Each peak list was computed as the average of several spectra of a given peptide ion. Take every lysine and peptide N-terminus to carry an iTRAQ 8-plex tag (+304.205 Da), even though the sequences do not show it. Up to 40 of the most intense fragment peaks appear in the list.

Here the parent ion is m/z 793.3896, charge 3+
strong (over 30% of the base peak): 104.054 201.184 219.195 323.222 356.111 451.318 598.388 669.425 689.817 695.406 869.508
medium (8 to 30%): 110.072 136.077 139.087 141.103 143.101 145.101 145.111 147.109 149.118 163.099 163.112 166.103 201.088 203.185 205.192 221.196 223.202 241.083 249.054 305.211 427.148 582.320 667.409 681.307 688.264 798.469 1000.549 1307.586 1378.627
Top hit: Q(-17.03)EDANFSNNAMAEAFK
Conf.: 90%
Lower-ranked matches: -
Mods: cyclisation to pyroglutamate on Q1
Elemental formula: C89[13C]14H156N26[15N]2O34S
Backbone bonds with an ion: 7 of 15
Source protein: Small ribosomal subunit protein bS1 (rpsA, P0AG67)
Location: 537-552
Organism: Escherichia coli
Assignments:
- y1, 451.318
- y2, 598.388
- y3, 669.425
- y4, 798.469
- y5, 869.508
- y6, 1000.549
- b9, 1307.586
- b10, 1378.627
- immonium M, 104.054
- tag ion, 305.211

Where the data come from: Sample from Escherichia coli. Fragmentation was done with HCD.